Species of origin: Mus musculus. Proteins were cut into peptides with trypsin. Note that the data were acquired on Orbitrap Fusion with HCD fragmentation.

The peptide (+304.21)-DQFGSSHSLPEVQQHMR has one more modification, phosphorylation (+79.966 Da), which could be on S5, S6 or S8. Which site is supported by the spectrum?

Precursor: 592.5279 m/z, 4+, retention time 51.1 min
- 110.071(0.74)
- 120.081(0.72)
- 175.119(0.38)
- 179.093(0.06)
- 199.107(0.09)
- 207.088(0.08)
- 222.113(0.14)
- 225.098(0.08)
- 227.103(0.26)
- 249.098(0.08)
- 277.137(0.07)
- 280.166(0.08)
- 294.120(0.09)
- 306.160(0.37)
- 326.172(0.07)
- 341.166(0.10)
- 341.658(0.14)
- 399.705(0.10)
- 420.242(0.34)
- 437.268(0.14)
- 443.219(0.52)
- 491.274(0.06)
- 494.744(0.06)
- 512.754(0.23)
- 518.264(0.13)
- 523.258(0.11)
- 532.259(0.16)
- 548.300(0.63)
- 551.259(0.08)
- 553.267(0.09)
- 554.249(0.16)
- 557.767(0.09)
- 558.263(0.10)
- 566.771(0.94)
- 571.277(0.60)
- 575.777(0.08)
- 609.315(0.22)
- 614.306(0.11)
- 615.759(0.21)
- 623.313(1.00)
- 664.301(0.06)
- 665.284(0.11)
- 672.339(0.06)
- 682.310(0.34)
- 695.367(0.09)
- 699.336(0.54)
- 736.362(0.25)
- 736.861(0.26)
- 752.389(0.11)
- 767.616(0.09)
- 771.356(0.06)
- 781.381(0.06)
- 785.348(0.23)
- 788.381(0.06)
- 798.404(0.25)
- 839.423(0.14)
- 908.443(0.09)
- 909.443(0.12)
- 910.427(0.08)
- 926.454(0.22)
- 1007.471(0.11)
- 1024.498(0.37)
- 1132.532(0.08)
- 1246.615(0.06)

The modification is assigned to S8: (+304.21)-DQFGSSHS(+79.97)LPEVQQHMR. The evidence from b7++ at 532.259 and b6 at 926.454 fits S8 and not S6. Modification at S8 explains b7++ at 532.259, b5 at 839.423 and b6 at 926.454; modification at S5 does not.

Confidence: almost certain
Fragment matches: 175.12 = y1 +R, 306.16 = y2 +M, 443.22 = y3 +H, 222.11 = y3++, 571.28 = y4 +Q, 699.34 = y5 +Q, 798.40 = y6 +V, 399.71 = y6++, 1024.50 = y8 +PE, 512.75 = y8++, 420.24 = b1 +(+304.21)-D, 548.30 = b2 +Q, 695.37 = b3 +F, 752.39 = b4 +G, 839.42 = b5 +S, 926.45 = b6 +S, 532.26 = b7++ +H, 615.76 = b8++ +S(+79.97), 785.35 = b11++ +LPE, 553.27 = y4-H2O, 554.25 = y4-NH3, 682.31 = y5-NH3, 341.66 = y5-NH3++, 781.38 = y6-NH3, 910.43 = y7-NH3, 1007.47 = y8-NH3, 672.34 = y11-H3PO4++, 908.44 = b6-H2O, 523.26 = b7-H2O++, 1132.53 = b8-H3PO4, 566.77 = b8-H3PO4++, 623.31 = b9-H3PO4++, 736.36 = b11-H3PO4++, 199.11 = int PE-CO, 207.09 = int SH-H2O, 225.10 = int SH, 227.10 = int PE, 326.17 = int PEV, 110.07 = imm H, 120.08 = imm F, 736.86 = b11-H3PO4++ 13C